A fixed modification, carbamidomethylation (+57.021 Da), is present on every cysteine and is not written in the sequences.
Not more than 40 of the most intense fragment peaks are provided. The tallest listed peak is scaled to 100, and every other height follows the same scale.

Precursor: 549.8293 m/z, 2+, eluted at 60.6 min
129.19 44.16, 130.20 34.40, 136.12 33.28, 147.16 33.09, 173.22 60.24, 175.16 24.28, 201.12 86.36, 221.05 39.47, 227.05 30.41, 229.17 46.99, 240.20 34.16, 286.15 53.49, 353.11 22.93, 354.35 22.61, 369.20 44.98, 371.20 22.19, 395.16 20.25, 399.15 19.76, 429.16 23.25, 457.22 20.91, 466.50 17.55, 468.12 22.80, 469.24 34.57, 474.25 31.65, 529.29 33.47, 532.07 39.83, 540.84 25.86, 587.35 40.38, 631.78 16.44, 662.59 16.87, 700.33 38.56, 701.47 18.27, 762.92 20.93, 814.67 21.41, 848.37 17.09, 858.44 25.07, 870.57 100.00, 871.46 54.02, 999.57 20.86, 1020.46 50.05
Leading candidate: VEGLLLQAQK, probability 99%
Formula: C49H87N13O15 | Monoisotopic mass: 1097.6445 Da | Precursor mass error: -0.4 ppm | Explained intensity: 48% | Backbone bonds with an ion: 7 of 9 | Protein: Poly [ADP-ribose] polymerase (parp4, A0A8M6Z886) | Residues: 308-317 | Organism: Danio rerio | Observed mass: 1097.644 Da | Order not shown by the fragments: Q7-Q9
Peak annotations:
129.19	y1-H2O
147.16	y1
201.12	a2
229.17	b2
286.15	b3
371.20	a4
399.15	b4
457.22	y4-NH3
474.25	y4
540.84	p-H2O^2
587.35	y5
700.33	y6
701.47	y6 M+1
870.57	y8
871.46	y8 M+1
999.57	y9

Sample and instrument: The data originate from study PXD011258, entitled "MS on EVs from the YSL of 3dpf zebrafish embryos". The sample was obtained from Danio rerio. Embryos dissociated with collagenase I; exosomes isolated from supernatant by ultracentrifugation; GFP-trap enrichment; nanoLC C18 100 min gradient on Orbitrap Fusion, HCD with ion trap MS2. Sample details: material: extracellular vesicles. Enzymatic digestion was performed using trypsin. Acquisition details: instrument LTQ Orbitrap, fragmentation HCD. Expect fragment mass errors of up to 0.5 m/z.